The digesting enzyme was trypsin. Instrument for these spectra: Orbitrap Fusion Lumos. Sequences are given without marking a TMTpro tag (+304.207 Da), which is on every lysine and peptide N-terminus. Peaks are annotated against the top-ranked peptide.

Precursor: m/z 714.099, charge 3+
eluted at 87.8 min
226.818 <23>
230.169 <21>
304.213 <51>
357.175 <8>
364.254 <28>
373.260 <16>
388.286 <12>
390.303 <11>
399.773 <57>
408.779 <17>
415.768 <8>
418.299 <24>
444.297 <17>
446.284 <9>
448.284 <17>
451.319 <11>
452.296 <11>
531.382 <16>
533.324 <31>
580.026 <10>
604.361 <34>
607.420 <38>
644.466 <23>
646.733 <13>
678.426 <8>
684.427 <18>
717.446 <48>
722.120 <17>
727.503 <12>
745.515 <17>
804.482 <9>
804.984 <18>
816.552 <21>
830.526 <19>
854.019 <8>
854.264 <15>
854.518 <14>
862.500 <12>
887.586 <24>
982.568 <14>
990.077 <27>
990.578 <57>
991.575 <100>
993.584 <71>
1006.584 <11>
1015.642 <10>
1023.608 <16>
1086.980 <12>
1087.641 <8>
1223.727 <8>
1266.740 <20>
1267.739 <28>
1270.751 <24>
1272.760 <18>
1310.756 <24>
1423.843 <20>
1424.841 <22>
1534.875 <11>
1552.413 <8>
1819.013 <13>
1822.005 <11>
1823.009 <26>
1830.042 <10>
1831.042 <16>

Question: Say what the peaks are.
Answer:
607.420	y2 +KR
304.213	y2(2+)
1023.608	y6
1223.727	y8 +SL
1310.756	y9 +S
1423.843	y10 +I
804.482	y12(2+) +AI
418.299	b1 +I
533.324	b2 +D
604.361	b3 +A
717.446	b4 +I
830.526	b5 +I
1006.584	y6-NH3
390.303	a1
1424.841	y10 13C

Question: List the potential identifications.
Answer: IDAIISSLSITDKR (confident, 99%)